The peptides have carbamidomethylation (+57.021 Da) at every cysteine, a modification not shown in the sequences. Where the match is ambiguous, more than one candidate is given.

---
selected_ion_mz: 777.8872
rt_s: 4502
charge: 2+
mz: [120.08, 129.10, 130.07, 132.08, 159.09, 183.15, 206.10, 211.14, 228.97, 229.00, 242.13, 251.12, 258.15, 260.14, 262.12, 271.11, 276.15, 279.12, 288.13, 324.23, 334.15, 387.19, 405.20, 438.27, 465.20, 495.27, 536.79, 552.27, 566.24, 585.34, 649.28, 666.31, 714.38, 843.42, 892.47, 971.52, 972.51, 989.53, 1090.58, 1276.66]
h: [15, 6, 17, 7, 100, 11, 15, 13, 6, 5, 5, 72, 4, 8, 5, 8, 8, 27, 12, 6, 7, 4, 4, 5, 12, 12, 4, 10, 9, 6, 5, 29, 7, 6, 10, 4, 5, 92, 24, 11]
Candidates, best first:
1. MFWTPLINFEEK | very high
Formula: C75H107N15O19S | Theoretical neutral mass: 1553.7588 Da | Intensity explained: 89% | Order taken from the database: M1-F2, E11-K12
Identified fragments:
276.15 y2
405.20 y3
552.27 y4
666.31 y5
892.47 y7
989.53 y8
495.27 y8²⁺
1090.58 y9
1276.66 y10
279.12 b2
465.20 b3
566.24 b4
129.10 y1-H2O
258.15 y2-H2O
387.19 y3-H2O
649.28 y5-NH3
971.52 y8-H2O
972.51 y8-NH3
536.79 y9-H2O²⁺
251.12 a2
183.15 int PL-CO
211.14 int PL
260.14 int WT-CO
262.12 int NF
288.13 int WT
324.23 int PLI
334.15 int FW
438.27 int PLIN
585.34 int PLINF
714.38 int PLINFE
120.08 imm. F
159.09 imm. W

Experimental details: Conditions of this sample: organism: Metallosphaera javensis; material: whole cells; treatment: none (host monoculture). The proteins had been digested by trypsin. Which instrument and fragmentation? Orbitrap Exploris 480 and HCD.